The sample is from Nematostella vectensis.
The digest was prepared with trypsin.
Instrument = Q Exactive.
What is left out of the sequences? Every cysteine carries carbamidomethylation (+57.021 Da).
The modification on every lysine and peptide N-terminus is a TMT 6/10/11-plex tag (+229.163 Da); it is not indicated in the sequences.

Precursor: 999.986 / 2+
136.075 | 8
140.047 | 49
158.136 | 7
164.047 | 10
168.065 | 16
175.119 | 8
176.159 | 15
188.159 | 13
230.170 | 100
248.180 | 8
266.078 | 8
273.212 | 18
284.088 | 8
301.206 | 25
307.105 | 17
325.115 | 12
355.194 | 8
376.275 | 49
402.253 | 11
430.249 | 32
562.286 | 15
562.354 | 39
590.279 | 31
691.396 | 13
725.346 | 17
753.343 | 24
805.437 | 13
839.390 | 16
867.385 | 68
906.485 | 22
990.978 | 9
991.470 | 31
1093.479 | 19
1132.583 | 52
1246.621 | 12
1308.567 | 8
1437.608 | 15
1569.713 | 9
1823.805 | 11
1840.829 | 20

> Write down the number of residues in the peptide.
12 residues.

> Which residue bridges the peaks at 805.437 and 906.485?
The step is 101.048; threonine (T) has residue mass 101.048 and matches it.

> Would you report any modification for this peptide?
No, none.

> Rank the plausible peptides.
AECYNPETNEWK
Match confidence: 99%

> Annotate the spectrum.
230.170 = cleaved tag; 867.385 = b5; 1132.583 = y7; 376.275 = y1; 562.354 = y2; 430.249 = b2; 590.279 = b3; 991.470 = precursor-NH3++; 301.206 = b1; 753.343 = b4; 906.485 = y5; 1093.479 = b7; 273.212 = a1; 725.346 = a4; 839.390 = a5; 562.286 = a3; 1437.608 = b10; 805.437 = y4; 691.396 = y3; 1246.621 = y8; 402.253 = a2; 990.978 = precursor-H2O++; 1569.713 = y10; 1308.567 = b9; 136.075 = imm Y

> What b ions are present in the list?
b1, b2, b3, b4, b5, b7, b9 and b10.

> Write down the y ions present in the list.
y1, y2, y3, y4, y5, y7, y8 and y10.